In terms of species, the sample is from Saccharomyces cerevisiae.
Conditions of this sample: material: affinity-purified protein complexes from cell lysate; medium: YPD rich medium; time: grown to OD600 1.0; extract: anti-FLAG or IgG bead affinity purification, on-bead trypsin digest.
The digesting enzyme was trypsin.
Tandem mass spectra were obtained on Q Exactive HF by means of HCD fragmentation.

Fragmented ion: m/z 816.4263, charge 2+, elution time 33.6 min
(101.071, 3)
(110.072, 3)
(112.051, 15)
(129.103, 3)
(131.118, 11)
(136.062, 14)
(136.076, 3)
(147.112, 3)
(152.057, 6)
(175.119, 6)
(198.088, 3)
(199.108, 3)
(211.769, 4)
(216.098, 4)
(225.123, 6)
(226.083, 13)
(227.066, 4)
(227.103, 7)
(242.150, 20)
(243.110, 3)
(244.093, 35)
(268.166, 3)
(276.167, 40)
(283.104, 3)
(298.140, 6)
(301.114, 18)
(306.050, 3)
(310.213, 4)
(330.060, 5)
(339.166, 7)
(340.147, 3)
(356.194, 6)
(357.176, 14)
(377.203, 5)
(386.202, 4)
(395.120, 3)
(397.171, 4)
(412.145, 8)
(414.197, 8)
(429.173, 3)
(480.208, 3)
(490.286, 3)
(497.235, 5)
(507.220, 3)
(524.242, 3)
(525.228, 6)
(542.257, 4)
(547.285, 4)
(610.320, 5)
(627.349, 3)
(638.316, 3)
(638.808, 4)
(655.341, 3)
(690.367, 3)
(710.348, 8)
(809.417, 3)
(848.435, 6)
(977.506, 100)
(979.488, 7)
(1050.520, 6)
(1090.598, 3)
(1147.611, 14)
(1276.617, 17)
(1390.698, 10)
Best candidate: LQNEGIPAVYGVDTR 99%
PTMs: none; Formula: C71H114N20O24; Precursor error: +4.0 ppm; Cleavages seen: 10 of 14; From protein: Multifunctional protein URA2 (URA2, P07259); Position in protein: 131-145; Species: Saccharomyces cerevisiae; Neutral mass: 1630.838 Da; Termini: one end was not made by the enzyme; Order taken from the database: L1-Q2, P7-A8, G11-D13
Identified fragments:
977.51  y9
276.17  y2
244.09  int NE
242.15  b2
301.11  int NEG
1147.61  y11
226.08  int NE-H2O
1390.70  y13
710.35  y6
414.20  int NEGI
339.17  b3-NH3
525.23  b5-NH3
225.12  b2-NH3
175.12  y1
356.19  b3
542.26  b5
547.29  y5
216.10  int NE-CO
101.07  imm. Q
429.17  int QNEG
627.35  a6
1090.60  y10
243.11  int QN
268.17  int GIP
136.08  imm. Y
809.42  y7
638.32  b6-NH3
283.10  int NEG-H2O
524.24  b5-H2O
655.34  b6